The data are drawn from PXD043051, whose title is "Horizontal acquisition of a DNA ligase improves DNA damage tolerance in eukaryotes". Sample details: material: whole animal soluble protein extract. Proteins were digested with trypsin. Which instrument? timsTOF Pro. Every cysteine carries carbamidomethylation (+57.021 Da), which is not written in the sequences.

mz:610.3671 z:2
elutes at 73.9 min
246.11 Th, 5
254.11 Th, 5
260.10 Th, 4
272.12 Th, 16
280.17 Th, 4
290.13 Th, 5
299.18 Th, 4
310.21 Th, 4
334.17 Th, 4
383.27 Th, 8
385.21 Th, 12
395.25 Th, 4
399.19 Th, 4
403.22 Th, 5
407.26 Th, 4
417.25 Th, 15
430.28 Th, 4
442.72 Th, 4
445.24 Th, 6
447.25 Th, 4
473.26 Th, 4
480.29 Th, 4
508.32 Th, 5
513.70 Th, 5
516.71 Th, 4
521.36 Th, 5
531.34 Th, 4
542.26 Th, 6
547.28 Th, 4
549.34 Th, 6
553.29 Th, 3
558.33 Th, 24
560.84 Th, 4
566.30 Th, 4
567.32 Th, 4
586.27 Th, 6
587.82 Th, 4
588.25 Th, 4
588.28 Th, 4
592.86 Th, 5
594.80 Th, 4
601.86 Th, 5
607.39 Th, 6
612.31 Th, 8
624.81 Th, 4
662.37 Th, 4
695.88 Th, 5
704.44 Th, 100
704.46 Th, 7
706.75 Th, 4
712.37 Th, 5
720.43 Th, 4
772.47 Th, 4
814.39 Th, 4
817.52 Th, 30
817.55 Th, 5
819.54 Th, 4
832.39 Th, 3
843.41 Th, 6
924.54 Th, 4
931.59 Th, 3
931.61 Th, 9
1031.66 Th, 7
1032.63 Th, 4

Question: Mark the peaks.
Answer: y6 = 704.44, y7 = 817.52, internal PSIFI = 558.33, b3-H2O = 272.12, b4-H2O = 385.21, y9 = 1031.66, internal PSIF = 445.24, y5 = 607.39, precursor-NH3 2+ = 601.86, b3 = 290.13, b4 = 403.22, y3 = 407.26

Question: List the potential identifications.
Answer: STTIIPSIFIK
Match confidence: 99%